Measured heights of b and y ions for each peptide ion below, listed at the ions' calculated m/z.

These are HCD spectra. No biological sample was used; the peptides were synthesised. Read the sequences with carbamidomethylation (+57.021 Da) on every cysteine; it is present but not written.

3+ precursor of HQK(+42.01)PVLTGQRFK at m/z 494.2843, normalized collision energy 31
147.113 270 y1
218.619 70 b3^2
266.125 110 b2
267.145 50 b4^2
294.181 40 y2
316.679 100 b5^2
318.185 50 y5^2
368.709 220 y6^2
423.745 40 b7^2
436.230 789 b3
523.311 60 y9^2
578.341 60 y4
608.364 50 y10^2
632.352 719 b5
635.362 390 y5
736.410 999 y6
745.436 160 b6
849.494 380 y7
948.562 50 y8

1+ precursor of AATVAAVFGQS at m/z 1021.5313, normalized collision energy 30
234.108 83 y2
244.129 183 b3
291.130 100 y3
343.198 433 b4
414.235 583 b5
438.198 233 y4
485.272 999 b6
537.267 83 y5
584.340 333 b7
608.304 33 y6
788.430 50 b9

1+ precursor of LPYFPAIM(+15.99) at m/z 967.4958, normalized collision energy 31
166.053 100 y1
211.144 100 b2
279.137 330 y2
374.207 210 b3
447.227 999 y4
521.276 240 b4
594.296 270 y5
689.366 200 b6

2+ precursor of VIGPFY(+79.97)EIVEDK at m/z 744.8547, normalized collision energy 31
147.113 110 y1
213.160 170 b2
262.140 240 y2
270.181 60 b3
391.182 190 y3
490.251 190 y4
561.741 110 y8^2
603.335 100 y5
610.268 999 y9^2
638.779 949 y10^2
695.321 150 y11^2
732.377 120 y6
886.375 160 b7
975.407 260 y7
999.459 30 b8
1122.475 250 y8
1219.528 130 y9
1276.550 699 y10

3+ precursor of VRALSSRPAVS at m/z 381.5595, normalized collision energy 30
106.050 410 y1
205.118 20 y2
256.177 20 b2
327.214 30 b3
373.208 250 y4
385.735 170 b7^2
434.262 60 b8^2
440.298 30 b4
469.780 999 b9^2
519.314 200 b10^2
614.362 10 b6
616.341 20 y6
703.373 20 y7
938.553 20 b9

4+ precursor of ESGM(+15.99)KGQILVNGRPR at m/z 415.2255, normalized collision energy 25
175.119 20 y1
271.168 40 y7^3
272.172 20 y2
300.172 60 y5^2
308.863 20 y8^3
349.706 470 y6^2
406.248 999 y7^2
413.254 140 y11^3
462.266 70 y12^3
462.791 549 y8^2
481.273 310 y13^3
510.284 140 y14^3
526.820 60 y9^2
555.331 130 y10^2
599.337 20 y5
619.378 50 y11^2

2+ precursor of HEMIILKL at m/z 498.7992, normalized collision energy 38
132.102 60 y1
260.197 340 y2
267.109 659 b2
373.281 50 y3
398.149 669 b3
511.233 999 b4
624.317 380 b5
737.401 50 b6

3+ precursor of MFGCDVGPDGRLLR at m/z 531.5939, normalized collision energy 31
175.119 50 y1
279.116 80 b2
307.708 130 y5^2
336.138 30 b3
413.748 20 y7^2
442.259 120 y8^2
491.793 270 y9^2
549.307 120 y10^2
614.410 60 y5
629.322 110 y11^2
657.833 999 y12^2
731.367 390 y13^2

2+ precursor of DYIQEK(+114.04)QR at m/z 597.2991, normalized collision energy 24
175.119 80 y1
279.098 639 b2
303.178 120 y2
392.182 260 b3
401.712 110 y5^2
458.254 659 y6^2
520.240 60 b4
539.786 100 y7^2
545.315 240 y3
649.283 60 b5
674.358 519 y4
802.417 999 y5
891.421 50 b6
915.501 270 y6
1019.479 40 b7

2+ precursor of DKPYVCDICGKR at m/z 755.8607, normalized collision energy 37
175.119 410 y1
244.129 70 b2
360.235 90 y3
454.707 90 y7^2
504.245 80 b4
520.266 190 y4
585.773 110 y9^2
633.350 529 y5
634.300 290 y10^2
748.377 270 y6
908.408 999 y7
1007.476 769 y8
1170.539 559 y9
1267.592 789 y10

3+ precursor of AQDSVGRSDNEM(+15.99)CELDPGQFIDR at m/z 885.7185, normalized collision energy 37
175.119 210 y1
200.103 130 b2
290.146 50 y2
315.130 50 b3
402.162 20 b4
403.230 40 y3
416.719 40 y7^2
550.298 80 y4
580.252 20 b11^2
678.357 30 y5
714.353 20 b7
735.378 90 y6
832.431 999 y7
916.412 50 b9
947.458 60 y8
1030.455 30 b10
1060.542 40 y9
1159.497 60 b11
1189.585 20 y10
1306.533 20 b12
1349.615 20 y11

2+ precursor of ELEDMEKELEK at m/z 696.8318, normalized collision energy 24
147.113 509 y1
243.134 529 b2
276.155 320 y2
372.177 190 b3
389.239 260 y3
453.734 150 y7^2
487.203 160 b4
511.247 280 y8^2
518.282 220 y4
575.768 999 y9^2
618.244 90 b5
623.779 30 b10^2
632.310 719 y10^2
646.377 400 y5
747.287 150 b6
775.420 410 y6
875.382 120 b7
906.460 450 y7
1004.424 300 b8
1021.487 869 y8
1117.508 210 b9
1150.530 809 y9
1246.551 370 b10